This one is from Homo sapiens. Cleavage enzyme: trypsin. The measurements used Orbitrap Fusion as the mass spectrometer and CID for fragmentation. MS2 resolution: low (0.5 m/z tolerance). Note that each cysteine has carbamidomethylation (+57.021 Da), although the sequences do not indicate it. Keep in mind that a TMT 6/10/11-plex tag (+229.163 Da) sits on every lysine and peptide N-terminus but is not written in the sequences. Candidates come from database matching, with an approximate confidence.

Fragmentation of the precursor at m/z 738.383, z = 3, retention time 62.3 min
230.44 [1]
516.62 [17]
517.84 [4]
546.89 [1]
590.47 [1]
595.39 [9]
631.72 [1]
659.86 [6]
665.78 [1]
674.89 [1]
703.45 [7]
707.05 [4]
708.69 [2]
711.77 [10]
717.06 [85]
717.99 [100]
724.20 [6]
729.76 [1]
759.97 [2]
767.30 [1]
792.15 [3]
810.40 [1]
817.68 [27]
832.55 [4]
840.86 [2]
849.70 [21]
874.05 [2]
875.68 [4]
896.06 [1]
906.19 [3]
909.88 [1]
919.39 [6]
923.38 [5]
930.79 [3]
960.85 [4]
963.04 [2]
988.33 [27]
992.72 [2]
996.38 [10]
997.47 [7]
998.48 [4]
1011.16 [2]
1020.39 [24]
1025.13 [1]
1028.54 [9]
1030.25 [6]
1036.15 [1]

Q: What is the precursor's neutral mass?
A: 2212.127 Da. Working: subtract the proton mass 1.00728 from the m/z, then multiply by 3.

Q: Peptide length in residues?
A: 15 residues.

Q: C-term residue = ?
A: It is arginine (R).

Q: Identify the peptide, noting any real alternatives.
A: M(ox)SSSEEESKIDLLDR (99%)

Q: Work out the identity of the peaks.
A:
ion	m/z
y10^2	724.20
b10^2	792.15
b11^2	849.70
y13^2	875.68
b12^2	906.19
b14^2	1020.39

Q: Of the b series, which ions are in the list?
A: b10, b11, b12 and b14.

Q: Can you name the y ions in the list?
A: y10 and y13.